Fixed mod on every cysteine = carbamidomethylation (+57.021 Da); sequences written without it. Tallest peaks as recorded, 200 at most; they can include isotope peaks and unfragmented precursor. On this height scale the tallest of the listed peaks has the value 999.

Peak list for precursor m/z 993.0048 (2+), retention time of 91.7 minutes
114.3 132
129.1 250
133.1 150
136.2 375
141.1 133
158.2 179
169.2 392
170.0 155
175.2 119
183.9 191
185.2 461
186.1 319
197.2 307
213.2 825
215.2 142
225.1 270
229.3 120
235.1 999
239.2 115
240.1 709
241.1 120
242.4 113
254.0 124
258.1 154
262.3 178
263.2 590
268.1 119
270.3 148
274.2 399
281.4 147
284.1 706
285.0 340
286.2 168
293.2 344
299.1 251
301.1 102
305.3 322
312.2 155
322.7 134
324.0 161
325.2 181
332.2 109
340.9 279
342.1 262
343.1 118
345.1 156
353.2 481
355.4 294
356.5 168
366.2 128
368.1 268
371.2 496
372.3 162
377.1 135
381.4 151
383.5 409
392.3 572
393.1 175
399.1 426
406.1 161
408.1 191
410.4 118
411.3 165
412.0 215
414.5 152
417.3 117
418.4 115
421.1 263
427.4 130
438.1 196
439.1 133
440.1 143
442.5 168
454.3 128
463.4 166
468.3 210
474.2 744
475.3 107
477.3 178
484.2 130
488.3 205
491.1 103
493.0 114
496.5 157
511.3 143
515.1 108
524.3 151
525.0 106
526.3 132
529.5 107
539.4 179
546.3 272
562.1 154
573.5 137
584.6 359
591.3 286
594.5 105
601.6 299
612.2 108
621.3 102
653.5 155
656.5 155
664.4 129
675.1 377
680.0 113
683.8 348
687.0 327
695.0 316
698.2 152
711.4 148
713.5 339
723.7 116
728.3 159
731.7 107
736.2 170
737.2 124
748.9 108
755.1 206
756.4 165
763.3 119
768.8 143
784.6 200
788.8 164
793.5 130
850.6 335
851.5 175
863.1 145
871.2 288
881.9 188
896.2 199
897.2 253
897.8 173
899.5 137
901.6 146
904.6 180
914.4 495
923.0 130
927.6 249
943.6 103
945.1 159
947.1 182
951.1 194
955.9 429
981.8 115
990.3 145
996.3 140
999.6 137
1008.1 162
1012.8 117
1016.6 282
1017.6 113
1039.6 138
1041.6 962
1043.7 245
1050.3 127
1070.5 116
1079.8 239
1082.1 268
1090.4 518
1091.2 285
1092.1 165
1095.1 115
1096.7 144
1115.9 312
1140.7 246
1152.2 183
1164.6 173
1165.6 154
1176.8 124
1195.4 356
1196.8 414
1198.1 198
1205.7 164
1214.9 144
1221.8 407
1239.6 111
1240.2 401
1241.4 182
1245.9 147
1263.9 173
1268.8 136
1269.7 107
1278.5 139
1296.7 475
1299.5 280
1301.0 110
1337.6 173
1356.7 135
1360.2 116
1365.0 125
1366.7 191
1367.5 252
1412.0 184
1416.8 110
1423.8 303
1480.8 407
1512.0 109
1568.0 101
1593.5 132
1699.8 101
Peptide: VYELGGPEVNTLEYFVR [near certain]
PTMs: none
Elemental formula: C92H137N21O28
Theoretical neutral mass: 1983.9942 Da
Precursor error: +0.4 ppm
Share of listed intensity explained: 15%
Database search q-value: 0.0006
Measured neutral mass: 1983.995 Da
Fragment annotation: y1 (175.2), y2 (274.2), y5 (713.5), y7 (927.6), y8 (1041.6), y9 (1140.7), y11 (1366.7), y11++ (683.8), y12 (1423.8), y13 (1480.8), b2 (263.2), b3 (392.3), a2 (235.1), a4 (477.3), Imm-Y (136.2), b3 13C (393.1)

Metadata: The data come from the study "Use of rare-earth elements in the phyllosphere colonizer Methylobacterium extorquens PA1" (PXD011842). Organism: Methylorubrum extorquens PA1. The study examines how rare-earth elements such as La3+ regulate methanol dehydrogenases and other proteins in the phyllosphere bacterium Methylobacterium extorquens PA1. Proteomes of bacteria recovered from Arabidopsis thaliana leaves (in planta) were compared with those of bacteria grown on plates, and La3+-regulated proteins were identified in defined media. Experimental condition: strain: PA1; material: bacterial cells. Proteins were digested with trypsin. Fragment spectra were generated by HCD and measured on Orbitrap Fusion. Fragments were measured at unit resolution, so match them within 0.5 m/z.